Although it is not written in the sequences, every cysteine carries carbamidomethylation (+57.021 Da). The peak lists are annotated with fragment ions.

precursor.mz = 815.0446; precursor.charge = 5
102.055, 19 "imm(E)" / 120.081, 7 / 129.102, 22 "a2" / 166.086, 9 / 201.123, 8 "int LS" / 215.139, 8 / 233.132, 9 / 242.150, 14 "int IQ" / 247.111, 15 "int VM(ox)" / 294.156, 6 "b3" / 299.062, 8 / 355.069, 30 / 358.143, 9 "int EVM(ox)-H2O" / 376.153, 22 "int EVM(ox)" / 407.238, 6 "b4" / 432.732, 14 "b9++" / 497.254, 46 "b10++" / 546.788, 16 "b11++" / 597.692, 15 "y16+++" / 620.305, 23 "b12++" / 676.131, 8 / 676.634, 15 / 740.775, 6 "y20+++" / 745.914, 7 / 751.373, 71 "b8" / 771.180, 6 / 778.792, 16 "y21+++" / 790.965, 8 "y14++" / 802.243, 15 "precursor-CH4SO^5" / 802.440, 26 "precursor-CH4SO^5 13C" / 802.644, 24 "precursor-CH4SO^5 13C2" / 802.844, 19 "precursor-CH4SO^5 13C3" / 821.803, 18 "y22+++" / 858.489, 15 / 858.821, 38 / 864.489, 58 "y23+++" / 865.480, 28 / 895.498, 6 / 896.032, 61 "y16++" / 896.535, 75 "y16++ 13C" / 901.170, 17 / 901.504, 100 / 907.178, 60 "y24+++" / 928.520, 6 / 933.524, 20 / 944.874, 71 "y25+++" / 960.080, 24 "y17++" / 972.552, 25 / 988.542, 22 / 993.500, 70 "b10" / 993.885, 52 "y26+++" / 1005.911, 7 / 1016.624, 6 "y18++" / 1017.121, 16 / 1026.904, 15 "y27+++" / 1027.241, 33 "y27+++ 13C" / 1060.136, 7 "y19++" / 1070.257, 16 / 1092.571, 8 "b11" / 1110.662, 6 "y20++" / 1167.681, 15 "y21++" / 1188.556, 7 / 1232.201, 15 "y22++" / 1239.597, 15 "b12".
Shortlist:
1. VGHLSEGAIEVM(ox)IQQENTSIKPILQVINIRPISTGNR, 90%
Modified residues: oxidation on M12; Chemical formula: C176H300N52O56S; Precursor error: -2.0 ppm; Cleavages seen: 17 of 36; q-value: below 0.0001; Protein match: Replication protein A 70 kDa DNA-binding subunit (Rpa1, Q8VEE4); Protein positions: 2-38; Neutral mass: 4070.187 Da

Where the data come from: Sample origin: Mus musculus. The study seeks RNA-binding proteins that prefer m6A-modified RNA, using a biotinylated RNA bait from a known m6A site in the Dlg4 (PSD-95) mRNA 3'-UTR. Lysates of a mouse hippocampal cell line were pulled down with m6A-RNA, unmodified A-RNA or no RNA, and the eluates were compared by proteomics. Recorded for this sample: strain: mHippoE-2; material: hippocampal cell line lysate; extract: RNA pulldown, streptavidin-agarose, biotin elution. Digestion protease: trypsin. Source instrument: Q Exactive HF.